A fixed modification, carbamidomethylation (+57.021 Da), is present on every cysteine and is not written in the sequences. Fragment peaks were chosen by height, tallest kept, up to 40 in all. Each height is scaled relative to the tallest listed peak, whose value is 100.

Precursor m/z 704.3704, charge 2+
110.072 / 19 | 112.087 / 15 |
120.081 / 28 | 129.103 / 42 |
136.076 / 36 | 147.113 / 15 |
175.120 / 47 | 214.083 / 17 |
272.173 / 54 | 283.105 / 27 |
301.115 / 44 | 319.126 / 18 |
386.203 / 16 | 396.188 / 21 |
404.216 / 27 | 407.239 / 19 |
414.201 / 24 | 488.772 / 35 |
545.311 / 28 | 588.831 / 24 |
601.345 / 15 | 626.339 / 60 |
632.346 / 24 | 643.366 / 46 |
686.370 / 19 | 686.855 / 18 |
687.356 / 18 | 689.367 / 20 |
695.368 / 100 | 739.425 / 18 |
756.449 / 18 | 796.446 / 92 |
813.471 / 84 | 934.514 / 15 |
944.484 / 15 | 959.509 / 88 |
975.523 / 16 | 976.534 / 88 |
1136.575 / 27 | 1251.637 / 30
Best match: GSSSLYGLGASRPR (0.99)
Mods: none
Formula: C59H98N20O20
Monoisotopic mass: 1406.7266 Da
Intensity explained: 74%
Bond coverage: 9 of 13
Source protein: Keratin, type II cytoskeletal 7 (KRT7, P08729)
Residues: 35-48
Species: Homo sapiens
Measured neutral mass: 1406.726 Da
Peak identities:
mz,ion
175.120,y1
272.173,y2
643.366,y6
756.449,y7
813.471,y8
407.239,y8^2
976.534,y9
488.772,y9^2
545.311,y10^2
588.831,y11^2
632.346,y12^2
319.126,b4
1136.575,b12
626.339,y6-NH3
739.425,y7-NH3
796.446,y8-NH3
959.509,y9-NH3
214.083,b3-H2O
301.115,b4-H2O
414.201,b5-H2O
695.368,p-H2O^2
112.087,imm. R-NH3
136.076,imm. Y

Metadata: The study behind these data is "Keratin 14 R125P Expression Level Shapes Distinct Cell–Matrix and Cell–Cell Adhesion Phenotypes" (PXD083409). Source organism: Homo sapiens. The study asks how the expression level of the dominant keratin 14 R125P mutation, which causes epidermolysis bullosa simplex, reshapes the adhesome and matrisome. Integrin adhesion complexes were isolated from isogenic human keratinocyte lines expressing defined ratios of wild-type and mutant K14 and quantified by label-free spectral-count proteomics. Enzymatic digestion was performed using trypsin. MS instrument: Q Exactive HF.